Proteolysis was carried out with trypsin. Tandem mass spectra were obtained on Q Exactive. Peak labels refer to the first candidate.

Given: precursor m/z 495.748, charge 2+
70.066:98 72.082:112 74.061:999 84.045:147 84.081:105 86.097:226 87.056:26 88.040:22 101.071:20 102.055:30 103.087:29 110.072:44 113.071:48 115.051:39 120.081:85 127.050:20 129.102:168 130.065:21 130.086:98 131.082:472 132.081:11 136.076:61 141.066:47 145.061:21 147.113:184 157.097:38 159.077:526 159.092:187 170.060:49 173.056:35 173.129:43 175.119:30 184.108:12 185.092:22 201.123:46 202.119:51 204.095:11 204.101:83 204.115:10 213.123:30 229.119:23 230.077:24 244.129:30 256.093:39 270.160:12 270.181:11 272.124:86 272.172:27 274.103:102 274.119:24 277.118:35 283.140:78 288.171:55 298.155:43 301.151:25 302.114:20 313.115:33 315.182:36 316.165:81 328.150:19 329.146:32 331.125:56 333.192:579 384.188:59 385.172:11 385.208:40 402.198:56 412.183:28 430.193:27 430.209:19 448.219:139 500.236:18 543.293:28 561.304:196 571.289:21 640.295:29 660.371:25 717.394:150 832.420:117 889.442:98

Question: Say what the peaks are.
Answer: 147.113: y1 +K; 333.192: y2 +W; 448.219: y3 +D; 561.304: y4 +L; 660.371: y5 +V; 717.394: y6 +G; 832.420: y7 +D; 889.442: y8 +G; 159.077: b2 +TG; 274.103: b3 +D; 331.125: b4 +G; 430.193: b5 +V; 129.102: y1-18; 130.086: y1-17; 315.182: y2-18; 316.165: y2-17; 430.209: y3-18; 543.293: y4-18; 141.066: b2-18; 256.093: b3-18; 313.115: b4-18; 412.183: b5-18; 640.295: b7-18; 74.061: a1; 131.082: a2; 402.198: a5; 145.061: int. GD-28; 157.097: int. GV; 173.056: int. GD; 201.123: int. LD-28; 229.119: int. LD; 230.077: int. GDG; 270.181: int. GVL; 272.124: int. DGV; 274.119: int. DW-28; 302.114: int. DW; 329.146: int. GDGV; 385.208: int. DGVL; 72.082: imm(V); 84.081: imm(K-17); 86.097: imm(L/I); 88.040: imm(D); 159.092: imm(W)

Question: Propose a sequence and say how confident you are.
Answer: {"TGDGVLDWK": "99%"}

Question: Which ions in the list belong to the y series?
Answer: y1, y2, y3, y4, y5, y6, y7 and y8.